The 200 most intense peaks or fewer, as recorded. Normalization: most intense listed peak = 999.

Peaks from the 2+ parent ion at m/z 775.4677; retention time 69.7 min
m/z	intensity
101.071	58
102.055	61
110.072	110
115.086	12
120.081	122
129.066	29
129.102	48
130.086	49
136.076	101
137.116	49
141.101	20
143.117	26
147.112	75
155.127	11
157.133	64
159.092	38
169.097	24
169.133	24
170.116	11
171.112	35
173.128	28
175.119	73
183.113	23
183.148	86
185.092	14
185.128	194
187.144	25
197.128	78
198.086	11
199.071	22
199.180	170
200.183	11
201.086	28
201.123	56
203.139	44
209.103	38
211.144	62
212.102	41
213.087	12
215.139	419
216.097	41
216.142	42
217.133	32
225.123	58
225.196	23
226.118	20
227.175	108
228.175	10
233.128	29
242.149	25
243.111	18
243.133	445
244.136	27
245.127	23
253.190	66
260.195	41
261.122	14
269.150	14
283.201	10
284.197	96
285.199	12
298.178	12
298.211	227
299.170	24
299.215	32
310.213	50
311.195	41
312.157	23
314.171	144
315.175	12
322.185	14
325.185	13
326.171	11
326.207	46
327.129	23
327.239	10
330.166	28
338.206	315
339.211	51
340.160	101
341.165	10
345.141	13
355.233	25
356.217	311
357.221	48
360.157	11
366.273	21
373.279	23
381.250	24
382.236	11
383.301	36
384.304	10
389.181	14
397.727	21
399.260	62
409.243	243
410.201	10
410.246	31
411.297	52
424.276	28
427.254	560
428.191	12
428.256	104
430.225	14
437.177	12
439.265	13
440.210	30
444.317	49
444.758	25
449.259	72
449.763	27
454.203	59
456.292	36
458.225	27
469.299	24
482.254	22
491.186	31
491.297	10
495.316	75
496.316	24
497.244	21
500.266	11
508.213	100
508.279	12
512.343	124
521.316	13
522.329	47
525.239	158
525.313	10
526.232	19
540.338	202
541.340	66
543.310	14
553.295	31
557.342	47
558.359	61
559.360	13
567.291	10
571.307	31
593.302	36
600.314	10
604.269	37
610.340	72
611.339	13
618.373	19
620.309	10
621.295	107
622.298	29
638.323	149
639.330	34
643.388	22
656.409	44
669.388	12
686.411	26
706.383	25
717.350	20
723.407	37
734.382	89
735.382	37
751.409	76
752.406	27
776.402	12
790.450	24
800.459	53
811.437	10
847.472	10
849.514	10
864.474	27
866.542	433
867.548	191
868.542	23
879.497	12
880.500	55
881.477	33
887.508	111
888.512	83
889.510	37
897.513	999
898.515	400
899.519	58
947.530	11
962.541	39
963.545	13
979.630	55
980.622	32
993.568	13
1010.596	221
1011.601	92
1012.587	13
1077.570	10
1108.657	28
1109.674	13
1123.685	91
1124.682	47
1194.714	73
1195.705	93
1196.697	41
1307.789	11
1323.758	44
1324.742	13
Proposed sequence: EILALIPNQNALLK [almost certain]
PTMs: none; Formula: C71H124N18O20; Calculated mass: 1548.9239 Da; Intensity explained: 60%; Bond coverage: 12 of 13; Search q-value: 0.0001; Organism: Homo sapiens; Neutral mass: 1548.921 Da; Residues whose order the peaks leave open: E1-I2
Ions assigned: y1+ 147.112, y2+ 260.195, y3+ 373.279, y4+ 444.317, y5+ 558.359, y6+ 686.411, y7+ 800.459, y8+ 897.513, y8++ 449.259, y9+ 1010.596, y10+ 1123.685, y11+ 1194.714, y12+ 1307.789, b2+ 243.133, b3+ 356.217, b4+ 427.254, b5+ 540.338, y1-H2O+ 129.102, y1-NH3+ 130.086, y6-NH3+ 669.388, y9-NH3+ 993.568, b2-H2O+ 225.123, b3-H2O+ 338.206, b4-H2O+ 409.243, b5-H2O+ 522.329, a1+ 102.055, a2+ 215.139, a4+ 399.260, a5+ 512.343, internal LA-CO 157.133, internal IP-CO 183.148, internal LA 185.128, internal IL-CO 199.180, internal IP 211.144, internal PN 212.102, internal IL 227.175, internal ILA 298.211, internal NAL 299.170, internal IPN 325.185, internal PNQ 340.160, internal ILAL 411.297, internal PNQN 454.203, internal PNQNA 525.239, internal PNQNAL 638.323, Q immonium 101.071, internal IL-CO 13C 200.183, a2+ 13C 216.142, b2+ 13C 244.136, internal ILA 13C 299.215, b3-H2O+ 13C 339.211, internal PNQ 13C 341.165, b3+ 13C 357.221, b4-H2O+ 13C 410.246, b4+ 13C 428.256, y8++ 13C 449.763, b5+ 13C 541.340, y5+ 13C 559.360, internal PNQNAL 13C 639.330, y8+ 13C 898.515, y8+ 13C2 899.519, y9+ 13C 1011.601, y10+ 13C 1124.682

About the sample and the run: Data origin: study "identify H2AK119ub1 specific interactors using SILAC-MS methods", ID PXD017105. The sample under study is from Homo sapiens. Sample conditions: strain: HEK293T; material: nuclear extract pull-down; extract: mononucleosome pull-down, in-gel digest; bait: H2AK119ub1 mononucleosome and unmodified H2A mononucleosome mixed. Proteins were cut into peptides with trypsin. Precursors were fragmented using HCD; instrument: Q Exactive.